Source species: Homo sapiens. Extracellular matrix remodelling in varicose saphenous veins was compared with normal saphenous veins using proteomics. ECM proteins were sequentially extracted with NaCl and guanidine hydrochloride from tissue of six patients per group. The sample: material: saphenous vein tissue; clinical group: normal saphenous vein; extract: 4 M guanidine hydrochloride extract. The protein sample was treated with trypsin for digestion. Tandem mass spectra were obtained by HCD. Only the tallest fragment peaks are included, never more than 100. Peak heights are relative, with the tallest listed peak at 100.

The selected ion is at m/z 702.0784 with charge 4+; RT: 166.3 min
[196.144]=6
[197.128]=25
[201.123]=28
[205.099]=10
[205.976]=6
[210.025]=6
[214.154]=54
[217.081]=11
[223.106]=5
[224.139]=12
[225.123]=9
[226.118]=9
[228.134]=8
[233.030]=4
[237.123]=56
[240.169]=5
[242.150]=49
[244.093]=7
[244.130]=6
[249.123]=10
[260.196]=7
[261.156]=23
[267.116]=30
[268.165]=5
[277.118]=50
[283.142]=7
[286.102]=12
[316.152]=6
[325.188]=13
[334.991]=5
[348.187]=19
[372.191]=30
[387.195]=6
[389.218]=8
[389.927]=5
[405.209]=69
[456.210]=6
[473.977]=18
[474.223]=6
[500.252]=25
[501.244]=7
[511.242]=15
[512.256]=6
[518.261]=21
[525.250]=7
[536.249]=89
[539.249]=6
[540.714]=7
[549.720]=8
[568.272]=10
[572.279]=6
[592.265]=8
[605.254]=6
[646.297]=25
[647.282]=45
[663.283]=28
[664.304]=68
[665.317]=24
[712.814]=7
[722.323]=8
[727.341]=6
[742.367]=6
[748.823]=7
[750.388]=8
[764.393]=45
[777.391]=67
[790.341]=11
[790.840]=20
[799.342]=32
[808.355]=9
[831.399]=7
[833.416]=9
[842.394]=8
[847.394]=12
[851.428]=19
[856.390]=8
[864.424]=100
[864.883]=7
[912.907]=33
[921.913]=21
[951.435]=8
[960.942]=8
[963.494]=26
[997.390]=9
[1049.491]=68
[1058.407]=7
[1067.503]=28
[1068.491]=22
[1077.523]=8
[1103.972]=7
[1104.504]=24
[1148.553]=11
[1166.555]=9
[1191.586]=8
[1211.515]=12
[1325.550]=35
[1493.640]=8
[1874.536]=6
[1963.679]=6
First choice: QIFEPGLGMEHC(cam)DTLNVSLQMGSNK
Estimated confidence: secure
Alternative assignments: none in contention
Modifications: carbamidomethylation on C12
Formula: C118H189N33O40S3
Calculated mass: 2804.2932 Da
Precursor mass error: -3.1 ppm
Share of listed intensity explained: 57%
Protein match: Calponin-1 (CNN1, P51911)
Protein positions: 227-251
Species: Homo sapiens
Observed mass: 2804.284 Da
Order not fixed by the main ion series: Q1-I2, P5-G6, L7-T14, N24-K25
Matched peaks: int(SL) at 201.12 | a2+ at 214.15 | int(DT) at 217.08 | b2-H2O+ at 224.14 | b2-NH3+ at 225.12 | int(LN) at 228.13 | b2+ at 242.15 | y2-NH3+ at 244.13 | int(FE-CO) at 249.12 | y2+ at 261.16 | int(PGL) at 268.17 | int(FE) at 277.12 | int(PGLG) at 325.19 | y3+ at 348.19 | b3-NH3+ at 372.19 | y4-H2O+ at 387.20 | b3+ at 389.22 | y4+ at 405.21 | b4-H2O+ at 500.25 | b4+ at 518.26 | y5+ at 536.25 | y6-H2O+ at 646.30 | y6-NH3+ at 647.28 | y6+ at 664.30 | b13-H2O++ at 748.82 | y7+ at 777.39 | b14-H2O++ at 799.34 | b14++ at 808.36 | y8-NH3+ at 847.39 | y8+ at 864.42 | b15++ at 864.88 | b16-H2O++ at 912.91 | b16++ at 921.91 | y9+ at 963.49 | y19++ at 1067.50 | y10+ at 1077.52